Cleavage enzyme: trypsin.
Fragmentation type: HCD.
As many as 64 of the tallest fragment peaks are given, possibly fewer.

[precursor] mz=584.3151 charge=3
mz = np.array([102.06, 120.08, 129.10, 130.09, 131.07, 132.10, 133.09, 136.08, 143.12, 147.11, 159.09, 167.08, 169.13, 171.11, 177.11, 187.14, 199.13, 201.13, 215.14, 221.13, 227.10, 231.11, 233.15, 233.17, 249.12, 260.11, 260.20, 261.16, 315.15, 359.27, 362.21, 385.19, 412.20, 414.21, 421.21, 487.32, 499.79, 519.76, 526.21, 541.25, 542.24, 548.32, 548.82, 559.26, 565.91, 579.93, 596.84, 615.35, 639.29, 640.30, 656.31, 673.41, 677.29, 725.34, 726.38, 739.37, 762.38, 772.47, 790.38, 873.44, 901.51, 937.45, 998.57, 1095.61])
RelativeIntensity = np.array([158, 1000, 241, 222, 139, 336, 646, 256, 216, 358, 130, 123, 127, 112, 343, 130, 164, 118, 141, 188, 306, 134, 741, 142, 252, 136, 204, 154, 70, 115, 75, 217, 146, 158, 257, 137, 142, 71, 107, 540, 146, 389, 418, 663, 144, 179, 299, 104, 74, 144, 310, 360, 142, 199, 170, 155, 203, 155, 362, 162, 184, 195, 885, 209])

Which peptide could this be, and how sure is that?
QMGLEPPPEVWQVLK
Estimated confidence: 99%

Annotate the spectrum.
102.06 E immonium | 129.10 y1-H2O | 130.09 y1-NH3 | 147.11 y1 | 159.09 W immonium | 260.11 b2 | 260.20 y2 | 359.27 y3 | 412.20 b4-H2O | 414.21 internal-VWQ | 421.21 internal-EPPP | 487.32 y4 | 499.79 y8 2+ | 541.25 b5-H2O | 548.32 y9 2+ | 548.82 y9 2+ 13C | 559.26 b5 | 596.84 y10 2+ | 656.31 b6 | 673.41 y5 | 772.47 y6 | 998.57 y8

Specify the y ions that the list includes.
y1, y2, y3, y4, y5, y6, y8, y9 and y10.